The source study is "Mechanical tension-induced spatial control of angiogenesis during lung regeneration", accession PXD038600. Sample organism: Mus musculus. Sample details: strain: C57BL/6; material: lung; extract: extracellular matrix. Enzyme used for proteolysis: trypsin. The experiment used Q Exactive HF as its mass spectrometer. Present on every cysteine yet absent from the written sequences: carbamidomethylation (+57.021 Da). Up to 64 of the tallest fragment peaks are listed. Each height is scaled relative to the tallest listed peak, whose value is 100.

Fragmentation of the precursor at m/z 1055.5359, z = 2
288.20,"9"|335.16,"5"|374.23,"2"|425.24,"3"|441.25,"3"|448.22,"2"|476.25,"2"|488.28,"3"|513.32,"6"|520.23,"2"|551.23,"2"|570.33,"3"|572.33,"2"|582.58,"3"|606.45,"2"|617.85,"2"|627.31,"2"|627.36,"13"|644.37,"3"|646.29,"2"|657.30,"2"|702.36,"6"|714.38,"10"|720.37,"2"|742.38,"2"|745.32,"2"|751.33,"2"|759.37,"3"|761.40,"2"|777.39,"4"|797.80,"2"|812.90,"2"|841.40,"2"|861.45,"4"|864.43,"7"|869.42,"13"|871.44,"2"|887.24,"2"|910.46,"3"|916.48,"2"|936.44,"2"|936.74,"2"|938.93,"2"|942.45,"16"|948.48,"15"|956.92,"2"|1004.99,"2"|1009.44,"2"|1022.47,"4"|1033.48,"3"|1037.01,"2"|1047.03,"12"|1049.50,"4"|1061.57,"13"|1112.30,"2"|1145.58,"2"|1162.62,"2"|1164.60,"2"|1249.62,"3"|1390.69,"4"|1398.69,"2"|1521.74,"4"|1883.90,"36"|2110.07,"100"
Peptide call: LIFGGTMGSNALSFSGGPGALR
P(correct): 99%
Alternatives: none close
Chemical formula: C93H148N26O28S; Explained intensity: 73%; Backbone bonds with an ion: 14 of 21; Source protein: Keratin, type II cytoskeletal 7 (Krt7, Q9DCV7); Protein positions: 420-441; Precursor neutral mass: 2109.057 Da; Order taken from the database: F3-G5, N10-A11, P18-A20, L21-R22
Marked peaks: y2 288.20, b5 488.28, y5 513.32, y6 570.33, y7 627.36, b7-H2O 702.36, y8 714.38, b7 720.37, b8 777.39, y9 861.45, b9 864.43, y20++ 942.45, y10 948.48, prec-NH3++ 1047.03, b11 1049.50, y11 1061.57, b12-NH3 1145.58, b13 1249.62, y15 1390.69, y16 1521.74, y20 1883.90, prec 2110.07